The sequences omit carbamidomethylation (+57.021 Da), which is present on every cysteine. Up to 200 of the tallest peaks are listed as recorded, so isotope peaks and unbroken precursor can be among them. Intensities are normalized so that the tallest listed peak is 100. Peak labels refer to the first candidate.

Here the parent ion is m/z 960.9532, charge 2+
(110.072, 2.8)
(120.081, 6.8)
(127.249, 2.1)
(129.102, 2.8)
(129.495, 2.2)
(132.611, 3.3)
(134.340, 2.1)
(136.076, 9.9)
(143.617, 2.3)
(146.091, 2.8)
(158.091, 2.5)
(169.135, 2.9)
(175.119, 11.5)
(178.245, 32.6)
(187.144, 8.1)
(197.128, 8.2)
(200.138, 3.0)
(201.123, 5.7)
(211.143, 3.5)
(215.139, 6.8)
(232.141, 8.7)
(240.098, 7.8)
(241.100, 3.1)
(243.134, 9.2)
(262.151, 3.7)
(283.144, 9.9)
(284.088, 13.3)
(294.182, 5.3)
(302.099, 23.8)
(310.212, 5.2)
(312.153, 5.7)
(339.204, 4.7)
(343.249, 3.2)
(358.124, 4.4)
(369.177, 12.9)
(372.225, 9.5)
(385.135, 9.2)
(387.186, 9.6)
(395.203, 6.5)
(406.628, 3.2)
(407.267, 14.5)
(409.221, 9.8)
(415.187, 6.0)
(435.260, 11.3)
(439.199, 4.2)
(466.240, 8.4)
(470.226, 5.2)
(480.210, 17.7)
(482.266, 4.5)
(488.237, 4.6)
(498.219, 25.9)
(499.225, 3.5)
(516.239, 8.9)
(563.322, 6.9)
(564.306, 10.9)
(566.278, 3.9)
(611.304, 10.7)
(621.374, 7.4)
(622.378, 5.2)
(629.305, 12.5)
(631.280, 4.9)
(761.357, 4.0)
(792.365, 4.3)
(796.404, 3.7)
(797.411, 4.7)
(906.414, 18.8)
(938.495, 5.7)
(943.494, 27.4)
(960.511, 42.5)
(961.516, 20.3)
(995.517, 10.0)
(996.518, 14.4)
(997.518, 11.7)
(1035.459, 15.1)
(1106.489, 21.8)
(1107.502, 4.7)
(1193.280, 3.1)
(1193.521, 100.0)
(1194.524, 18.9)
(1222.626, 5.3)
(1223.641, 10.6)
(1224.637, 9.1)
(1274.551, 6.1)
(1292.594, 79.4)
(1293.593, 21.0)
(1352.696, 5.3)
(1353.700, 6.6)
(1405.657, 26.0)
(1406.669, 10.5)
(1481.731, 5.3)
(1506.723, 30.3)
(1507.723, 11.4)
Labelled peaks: 175.119 -> y1 +R, 232.141 -> y2 +G, 395.203 -> y3 +Y, 466.240 -> y4 +A, 792.365 -> y6 +YY, 906.414 -> y7 +N, 1035.459 -> y8 +E, 1106.489 -> y9 +A, 1193.521 -> y10 +S, 1405.657 -> y12 +IV, 1506.723 -> y13 +T, 302.099 -> b3 +EGD, 415.187 -> b4 +I, 516.239 -> b5 +T, 629.305 -> b6 +I, 1292.594 -> b12, 158.091 -> y1-NH3, 284.088 -> b3-H2O, 498.219 -> b5-H2O, 611.304 -> b6-H2O, 797.411 -> b8-H2O, 387.186 -> a4, 488.237 -> a5, 187.144 -> internal-IT-CO, 197.128 -> internal-IT-H2O, 215.139 -> internal-IT, 136.076 -> Y immonium, 499.225 -> b5-H2O 13C, 1194.524 -> y10 13C, 1293.593 -> b12 13C, 1406.669 -> y12 13C, 1507.723 -> y13 13C
Interpretation: EGDITIVSAENYYAYGR
Certainty: 0.99
Modified residues: none
Formula: C85H125N21O30
Precursor error: +0.9 ppm
Matched intensity: 54%
Backbone bonds with an ion: 14 of 16
Order not shown by the fragments: E1-D3

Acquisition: The analysed material came from Moorella thermoacetica ATCC 39073. Sample conditions: strain: ATCC 39073. Digestion protease: trypsin. Spectra were recorded on Orbitrap Fusion Lumos using HCD fragmentation.